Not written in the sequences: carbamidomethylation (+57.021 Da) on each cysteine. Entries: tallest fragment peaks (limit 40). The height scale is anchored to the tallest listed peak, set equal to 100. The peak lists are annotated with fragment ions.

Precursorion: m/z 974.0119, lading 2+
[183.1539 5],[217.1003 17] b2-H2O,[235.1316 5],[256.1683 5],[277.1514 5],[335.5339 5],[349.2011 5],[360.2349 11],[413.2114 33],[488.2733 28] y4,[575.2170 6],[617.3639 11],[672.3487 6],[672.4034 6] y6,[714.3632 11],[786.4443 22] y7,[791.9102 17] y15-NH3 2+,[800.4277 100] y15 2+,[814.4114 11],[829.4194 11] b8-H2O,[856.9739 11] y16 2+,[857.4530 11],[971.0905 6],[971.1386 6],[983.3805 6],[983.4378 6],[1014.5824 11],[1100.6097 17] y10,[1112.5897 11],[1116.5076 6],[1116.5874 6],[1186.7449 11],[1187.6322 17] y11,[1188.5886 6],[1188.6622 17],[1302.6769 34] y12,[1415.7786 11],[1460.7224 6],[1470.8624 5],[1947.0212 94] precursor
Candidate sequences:
* FSLPSLDSSNLNAIQNVK [90%]
Molecular formula: C85H139N23O29
Calculated mass: 1946.0109 Da
Precursor mass error: -0.9 ppm
Backbone bonds with an ion: 8 of 17
Order taken from the database: F1-S2, P4-L6, S9-L11, A13-I14, Q15-K18

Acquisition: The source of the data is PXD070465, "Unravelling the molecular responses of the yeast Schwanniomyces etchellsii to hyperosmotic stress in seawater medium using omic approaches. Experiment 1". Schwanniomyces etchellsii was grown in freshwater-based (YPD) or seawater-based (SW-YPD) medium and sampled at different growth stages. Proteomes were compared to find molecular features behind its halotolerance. Experimental condition: organism: Schwanniomyces etchellsii; strain: CECT 11406; material: yeast cells. Digestion enzyme: trypsin. Measured on TripleTOF 6600+.